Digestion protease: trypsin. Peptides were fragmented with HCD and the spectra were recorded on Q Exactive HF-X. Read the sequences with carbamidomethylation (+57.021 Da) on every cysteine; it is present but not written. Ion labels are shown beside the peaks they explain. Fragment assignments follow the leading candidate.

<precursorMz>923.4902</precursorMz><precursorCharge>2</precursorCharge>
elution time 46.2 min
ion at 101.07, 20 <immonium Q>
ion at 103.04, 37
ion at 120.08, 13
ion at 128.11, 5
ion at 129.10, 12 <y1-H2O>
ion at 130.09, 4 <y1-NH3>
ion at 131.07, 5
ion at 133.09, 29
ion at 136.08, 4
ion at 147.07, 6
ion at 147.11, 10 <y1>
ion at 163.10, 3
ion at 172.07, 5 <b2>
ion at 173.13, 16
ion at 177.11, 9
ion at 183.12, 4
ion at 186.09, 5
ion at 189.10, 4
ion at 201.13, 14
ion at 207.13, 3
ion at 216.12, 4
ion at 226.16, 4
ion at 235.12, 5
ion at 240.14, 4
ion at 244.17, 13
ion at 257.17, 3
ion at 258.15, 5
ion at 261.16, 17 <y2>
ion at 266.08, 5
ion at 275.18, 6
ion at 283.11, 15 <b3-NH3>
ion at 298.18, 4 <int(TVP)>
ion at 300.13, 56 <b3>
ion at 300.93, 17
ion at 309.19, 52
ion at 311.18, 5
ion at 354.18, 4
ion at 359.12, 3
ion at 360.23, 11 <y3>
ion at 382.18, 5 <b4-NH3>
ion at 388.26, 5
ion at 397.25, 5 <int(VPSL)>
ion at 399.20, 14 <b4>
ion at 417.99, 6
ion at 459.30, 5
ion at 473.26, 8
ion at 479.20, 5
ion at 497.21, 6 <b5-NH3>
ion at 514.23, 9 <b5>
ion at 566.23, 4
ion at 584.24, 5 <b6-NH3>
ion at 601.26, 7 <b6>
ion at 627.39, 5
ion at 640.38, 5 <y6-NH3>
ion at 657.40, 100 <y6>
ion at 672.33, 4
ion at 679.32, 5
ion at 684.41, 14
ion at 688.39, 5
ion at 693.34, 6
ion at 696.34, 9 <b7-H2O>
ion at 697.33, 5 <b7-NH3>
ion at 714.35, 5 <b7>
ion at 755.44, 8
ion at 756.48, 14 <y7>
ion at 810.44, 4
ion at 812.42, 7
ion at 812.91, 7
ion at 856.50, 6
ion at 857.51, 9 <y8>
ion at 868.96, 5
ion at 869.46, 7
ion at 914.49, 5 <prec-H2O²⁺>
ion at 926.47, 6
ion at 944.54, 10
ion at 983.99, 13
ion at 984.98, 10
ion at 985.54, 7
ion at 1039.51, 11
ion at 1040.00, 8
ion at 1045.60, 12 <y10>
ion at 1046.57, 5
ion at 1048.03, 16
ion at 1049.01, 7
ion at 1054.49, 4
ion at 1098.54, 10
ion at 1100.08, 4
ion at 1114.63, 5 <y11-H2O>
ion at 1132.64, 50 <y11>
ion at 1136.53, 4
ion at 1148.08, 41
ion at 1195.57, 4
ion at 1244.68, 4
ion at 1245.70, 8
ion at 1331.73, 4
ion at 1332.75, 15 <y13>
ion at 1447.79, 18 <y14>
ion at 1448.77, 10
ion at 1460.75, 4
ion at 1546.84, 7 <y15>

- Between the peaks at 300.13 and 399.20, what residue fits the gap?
  Peak-to-peak difference 99.07; matches valine (V), residue mass 99.07.

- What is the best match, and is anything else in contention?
  NGQVDSISTSTVPSLVNK (0.99)

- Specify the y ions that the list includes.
  y1, y2, y3, y6, y7, y8, y10, y11, y13, y14 and y15.

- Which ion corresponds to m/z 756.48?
  The peak at m/z 756.48 is y7: the last 7 residues (VPSLVNK), charge 1+.

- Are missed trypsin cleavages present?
  No, none.